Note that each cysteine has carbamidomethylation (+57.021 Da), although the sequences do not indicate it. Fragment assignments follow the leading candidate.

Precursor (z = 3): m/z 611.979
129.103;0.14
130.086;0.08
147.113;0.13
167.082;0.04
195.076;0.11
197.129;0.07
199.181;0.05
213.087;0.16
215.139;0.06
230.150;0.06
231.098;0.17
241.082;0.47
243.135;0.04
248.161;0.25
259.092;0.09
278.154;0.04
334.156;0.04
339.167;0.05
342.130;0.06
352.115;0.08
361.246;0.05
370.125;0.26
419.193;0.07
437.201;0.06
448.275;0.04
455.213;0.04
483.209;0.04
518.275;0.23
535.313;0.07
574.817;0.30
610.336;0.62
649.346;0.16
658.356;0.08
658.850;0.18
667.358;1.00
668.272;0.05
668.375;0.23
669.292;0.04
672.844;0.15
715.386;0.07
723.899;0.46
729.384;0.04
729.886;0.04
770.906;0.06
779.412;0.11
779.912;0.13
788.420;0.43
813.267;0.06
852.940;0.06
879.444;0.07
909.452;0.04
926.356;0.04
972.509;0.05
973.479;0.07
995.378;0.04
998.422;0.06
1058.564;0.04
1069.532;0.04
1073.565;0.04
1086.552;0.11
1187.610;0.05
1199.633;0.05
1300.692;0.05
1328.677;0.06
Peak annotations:
147.113 → y1
248.161 → y2
361.246 → y3
448.275 → y4
535.313 → y5
649.346 → y6
879.444 → y8
518.275 → y9++
574.817 → y10++
610.336 → y11++
667.358 → y12++
723.899 → y13++
788.420 → y14++
852.940 → y15++
259.092 → b2
129.103 → y1-H2O
130.086 → y1-NH3
230.150 → y2-H2O
658.356 → y12-H2O++
658.850 → y12-NH3++
715.386 → y13-NH3++
779.412 → y14-H2O++
779.912 → y14-NH3++
241.082 → b2-H2O
370.125 → b3-H2O
483.209 → b4-H2O
231.098 → a2
197.129 → LT-H2O internal
215.139 → LT internal
243.135 → EL internal
Possible sequences:
1) EEELNAIRTENSSLTK	very high, 99%
Modifications: none
Monoisotopic mass: 1832.9116 Da
Share of listed intensity explained: 73%
Backbone bonds with an ion: 14 of 15
Residues whose order the peaks leave open: T9-E10

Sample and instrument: The sample originates from Homo sapiens. The sample: strain: U2OS; treatment: hydroxyurea; time: 24 h; extract: His10-SUMO-2 conjugate purification (denaturing). For digestion, trypsin was used. Peptide fragmentation: HCD.